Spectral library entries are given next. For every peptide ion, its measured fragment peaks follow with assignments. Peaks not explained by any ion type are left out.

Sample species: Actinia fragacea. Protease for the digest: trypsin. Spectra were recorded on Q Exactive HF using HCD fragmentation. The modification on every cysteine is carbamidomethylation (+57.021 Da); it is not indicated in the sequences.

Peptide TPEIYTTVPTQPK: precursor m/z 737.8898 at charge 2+
129.102	27	y1-H2O
136.075	44	imm. Y
147.112	27	y1
199.107	55	b2
244.164	31	y2
327.165	29	int(PTQ)
328.149	54	b3
413.235	23	a4
441.232	18	b4
570.322	100	y5
669.387	20	y6
871.481	49	y8
1034.544	78	y9
Estimated probability: 99%

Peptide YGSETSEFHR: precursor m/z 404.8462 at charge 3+
102.055	10	imm. E
110.071	11	imm. H
117.065	3	int(GS-CO)
120.080	10	imm. F
127.050	4	int(GS-H2O)
136.075	100	imm. Y
145.060	4	int(GS)
158.092	2	y1-NH3
171.075	2	int(TS-H2O)
175.118	16	y1
189.086	7	int(TS)
193.096	12	a2
217.080	4	int(SE)
221.091	6	b2
230.126	2	y3 2+
312.176	8	y2
338.162	3	y5 2+
388.685	3	y6 2+
444.202	6	y7-H2O 2+
459.244	13	y3
496.724	2	y8 2+
525.233	1	y9 2+
525.733	2	y9 2+ iso1
570.274	2	y4-H2O
588.288	7	y4
675.317	17	y5
776.365	18	y6
887.393	2	y7-H2O
905.403	4	y7
Estimated probability: 99%

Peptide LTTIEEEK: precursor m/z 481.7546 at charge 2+
102.055	20	imm. E
129.102	61	y1-H2O
130.086	30	y1-NH3
147.112	54	y1
187.143	83	a2
197.127	20	b2-H2O
215.138	45	b2
258.143	22	y2-H2O
259.091	9	int(EE)
276.154	30	y2
298.174	17	b3-H2O
387.185	16	y3-H2O
388.133	8	int(EEE)
405.196	17	y3
473.223	9	int(TIEE)
516.228	24	y4-H2O
534.238	50	y4
647.320	39	y5
748.367	100	y6
831.405	8	y7-H2O
849.415	44	y7
Estimated probability: 99%